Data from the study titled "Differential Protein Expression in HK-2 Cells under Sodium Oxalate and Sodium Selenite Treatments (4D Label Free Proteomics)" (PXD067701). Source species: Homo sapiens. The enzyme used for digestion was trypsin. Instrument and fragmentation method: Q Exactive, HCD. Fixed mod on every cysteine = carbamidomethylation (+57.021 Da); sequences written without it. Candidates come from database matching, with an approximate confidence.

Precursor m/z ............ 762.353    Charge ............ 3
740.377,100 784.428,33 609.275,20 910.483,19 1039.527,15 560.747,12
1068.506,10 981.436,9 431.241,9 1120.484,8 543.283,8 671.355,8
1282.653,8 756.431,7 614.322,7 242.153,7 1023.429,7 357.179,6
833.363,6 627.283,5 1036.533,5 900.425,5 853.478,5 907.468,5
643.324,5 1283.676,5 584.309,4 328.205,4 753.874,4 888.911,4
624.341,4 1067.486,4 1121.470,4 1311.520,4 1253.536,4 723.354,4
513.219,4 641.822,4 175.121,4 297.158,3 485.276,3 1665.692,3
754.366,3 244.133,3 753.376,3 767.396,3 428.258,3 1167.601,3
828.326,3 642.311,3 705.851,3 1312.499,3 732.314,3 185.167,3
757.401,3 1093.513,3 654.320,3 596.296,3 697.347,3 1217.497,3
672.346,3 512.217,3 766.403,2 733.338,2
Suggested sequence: SGDGSEKAPAPAPPPSGSTSCGDR [possible, 60%]; else another sequence or form [possible, 40%]
Peak assignments: 175.121 y1; 512.217 y10²⁺; 560.747 y11²⁺; 609.275 y12²⁺; 732.314 b8; 733.338 y23³⁺; 900.425 b10; 1023.429 y10; 1068.506 b12; 1120.484 y11